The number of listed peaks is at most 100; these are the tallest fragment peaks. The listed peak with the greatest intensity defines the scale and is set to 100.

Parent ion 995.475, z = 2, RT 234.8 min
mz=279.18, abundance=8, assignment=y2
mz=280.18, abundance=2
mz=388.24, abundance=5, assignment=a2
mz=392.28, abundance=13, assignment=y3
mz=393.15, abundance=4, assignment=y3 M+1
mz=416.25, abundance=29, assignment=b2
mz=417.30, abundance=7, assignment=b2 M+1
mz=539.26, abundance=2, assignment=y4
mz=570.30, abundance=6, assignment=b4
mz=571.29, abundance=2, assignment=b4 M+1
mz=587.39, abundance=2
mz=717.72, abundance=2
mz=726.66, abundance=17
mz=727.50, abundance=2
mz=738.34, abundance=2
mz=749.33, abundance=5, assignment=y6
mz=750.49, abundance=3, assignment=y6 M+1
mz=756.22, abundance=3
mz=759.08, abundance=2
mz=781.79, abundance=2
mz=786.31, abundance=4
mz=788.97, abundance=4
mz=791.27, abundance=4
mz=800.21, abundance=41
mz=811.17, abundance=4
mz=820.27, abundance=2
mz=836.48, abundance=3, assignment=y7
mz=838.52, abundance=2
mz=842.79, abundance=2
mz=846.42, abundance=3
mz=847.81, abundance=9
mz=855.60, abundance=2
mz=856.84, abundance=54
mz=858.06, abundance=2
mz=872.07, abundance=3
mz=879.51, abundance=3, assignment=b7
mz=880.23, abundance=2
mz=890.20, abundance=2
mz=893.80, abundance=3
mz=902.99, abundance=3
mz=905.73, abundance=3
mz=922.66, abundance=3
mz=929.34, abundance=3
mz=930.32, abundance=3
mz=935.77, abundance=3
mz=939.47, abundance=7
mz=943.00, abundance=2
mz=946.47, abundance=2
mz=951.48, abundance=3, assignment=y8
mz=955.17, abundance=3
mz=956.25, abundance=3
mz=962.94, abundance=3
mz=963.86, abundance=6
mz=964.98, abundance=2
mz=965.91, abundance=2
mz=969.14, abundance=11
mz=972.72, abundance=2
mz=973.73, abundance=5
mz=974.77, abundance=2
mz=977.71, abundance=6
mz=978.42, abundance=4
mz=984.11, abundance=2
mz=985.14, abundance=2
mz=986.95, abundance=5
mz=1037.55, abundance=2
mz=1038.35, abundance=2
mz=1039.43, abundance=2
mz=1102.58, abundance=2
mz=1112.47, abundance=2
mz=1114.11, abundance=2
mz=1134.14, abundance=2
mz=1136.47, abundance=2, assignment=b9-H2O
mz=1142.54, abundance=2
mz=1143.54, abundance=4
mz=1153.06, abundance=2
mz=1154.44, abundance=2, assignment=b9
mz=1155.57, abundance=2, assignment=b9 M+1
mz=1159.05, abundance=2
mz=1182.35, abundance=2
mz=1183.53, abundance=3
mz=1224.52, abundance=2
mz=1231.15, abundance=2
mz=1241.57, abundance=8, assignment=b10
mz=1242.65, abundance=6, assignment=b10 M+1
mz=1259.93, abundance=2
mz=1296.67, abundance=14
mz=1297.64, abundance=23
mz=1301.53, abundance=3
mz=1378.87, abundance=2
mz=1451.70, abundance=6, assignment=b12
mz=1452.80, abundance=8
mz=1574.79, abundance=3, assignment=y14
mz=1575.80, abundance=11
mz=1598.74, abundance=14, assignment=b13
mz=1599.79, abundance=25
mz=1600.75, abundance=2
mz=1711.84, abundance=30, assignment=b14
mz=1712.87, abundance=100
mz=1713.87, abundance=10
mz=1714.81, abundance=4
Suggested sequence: (+229.16)-GEPGPPDC(+57.02)DSPLFLPY
Conf.: 0.99
Backbone bonds with an ion: 9 of 15 | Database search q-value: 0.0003 | Source protein: Ribosome-binding protein 1 (Rrbp1, F1M853) | Order not shown by the fragments: G1-E2, P3-G4, P5-D7, P11-L12, P15-Y16

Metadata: Species of origin: Rattus norvegicus. Sample details: strain: Han Wistar (RjHan:WI); time: 12 weeks on diet; diet: CDAA and CSAA animals mixed in one TMT plex. Enzyme: trypsin. Instrument used: Orbitrap Fusion Lumos. Fragmentation used: CID. Fragment tolerance: 0.5 m/z.